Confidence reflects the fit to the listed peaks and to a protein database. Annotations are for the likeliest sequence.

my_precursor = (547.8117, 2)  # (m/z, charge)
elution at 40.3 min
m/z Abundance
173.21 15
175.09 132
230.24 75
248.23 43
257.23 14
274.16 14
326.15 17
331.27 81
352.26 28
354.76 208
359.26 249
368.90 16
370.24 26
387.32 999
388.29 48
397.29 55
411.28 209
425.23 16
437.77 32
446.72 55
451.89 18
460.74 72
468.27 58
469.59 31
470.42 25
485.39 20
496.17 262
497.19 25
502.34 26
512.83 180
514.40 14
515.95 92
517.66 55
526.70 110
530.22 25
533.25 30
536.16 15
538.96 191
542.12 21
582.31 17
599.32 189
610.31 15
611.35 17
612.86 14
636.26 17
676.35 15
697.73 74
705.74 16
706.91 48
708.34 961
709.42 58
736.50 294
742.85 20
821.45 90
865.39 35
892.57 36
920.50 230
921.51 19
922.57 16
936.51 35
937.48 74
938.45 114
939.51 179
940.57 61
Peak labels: y1 +R at 175.09, y2 +V at 274.16, y3 +L at 387.32, y4 +D at 502.34, y5 +P at 599.32, y6 +H at 736.50, b1 +(tmt)-E at 359.26, b2 +H at 496.17, b4 +PD at 708.34, b4++ at 354.76, b5 +L at 821.45, b5++ at 411.28, b6 +V at 920.50, y3-NH3 at 370.24, a1 at 331.27, a2 at 468.27, a6 at 892.57, prec-H2O++ at 538.96, y3 isotope at 388.29, b2 isotope at 497.19, b4 isotope at 709.42, b6 isotope at 921.51
Candidate: (tmt)-EHPDLVR (very high, 99%)
Modified residues: a TMT 6/10/11-plex tag on the N-terminus
Calculated mass: 1093.6083 Da
Intensity explained: 71%
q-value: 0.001
Observed mass: 1093.609 Da
Stretches of unproven order: none

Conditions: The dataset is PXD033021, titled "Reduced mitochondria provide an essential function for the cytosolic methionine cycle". The analysed material came from Paratrimastix pyriformis. Recorded for this sample: material: cells; tmt channels: differential centrifugation subcellular fractions (LOPIT). The protein sample was treated with trypsin for digestion. Fragmentation was carried out by CID, with Orbitrap Fusion as the instrument. Expect fragment mass errors of up to 0.5 m/z.